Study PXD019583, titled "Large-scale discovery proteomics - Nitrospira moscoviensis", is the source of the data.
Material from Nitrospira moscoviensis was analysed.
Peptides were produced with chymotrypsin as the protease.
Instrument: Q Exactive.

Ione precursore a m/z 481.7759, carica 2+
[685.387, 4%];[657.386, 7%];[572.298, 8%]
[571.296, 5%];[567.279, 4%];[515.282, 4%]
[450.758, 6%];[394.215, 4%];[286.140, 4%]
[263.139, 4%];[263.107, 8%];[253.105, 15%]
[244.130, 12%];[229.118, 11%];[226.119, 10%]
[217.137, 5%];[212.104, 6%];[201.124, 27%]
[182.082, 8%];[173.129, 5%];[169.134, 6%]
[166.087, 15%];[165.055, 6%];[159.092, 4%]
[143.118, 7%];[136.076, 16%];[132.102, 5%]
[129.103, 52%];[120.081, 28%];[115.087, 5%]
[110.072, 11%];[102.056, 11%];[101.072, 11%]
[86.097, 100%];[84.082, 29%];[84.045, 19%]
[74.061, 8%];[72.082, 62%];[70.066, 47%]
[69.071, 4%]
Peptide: RASQQIIF
Probability: 0.80
Other possibilities: anything else, probability 0.20
Fragment ions:
[685.387, 4%] <?>;[657.386, 7%] <?>;[572.298, 8%] <?>
[571.296, 5%] <b_5>;[567.279, 4%] <?>;[515.282, 4%] <?>
[450.758, 6%] <?>;[394.215, 4%] <?>;[286.140, 4%] <?>
[263.139, 4%] <?>;[263.107, 8%] <?>;[253.105, 15%] <?>
[244.130, 12%] <?>;[229.118, 11%] <?>;[226.119, 10%] <?>
[217.137, 5%] <?>;[212.104, 6%] <?>;[201.124, 27%] <?>
[182.082, 8%] <?>;[173.129, 5%] <?>;[169.134, 6%] <?>
[166.087, 15%] <y_1>;[165.055, 6%] <?>;[159.092, 4%] <?>
[143.118, 7%] <?>;[136.076, 16%] <?>;[132.102, 5%] <?>
[129.103, 52%] <?>;[120.081, 28%] <F immonium>;[115.087, 5%] <?>
[110.072, 11%] <?>;[102.056, 11%] <?>;[101.072, 11%] <Q immonium>
[86.097, 100%] <L/I immonium>;[84.082, 29%] <?>;[84.045, 19%] <Q-NH3 immonium>
[74.061, 8%] <?>;[72.082, 62%] <?>;[70.066, 47%] <?>
[69.071, 4%] <?>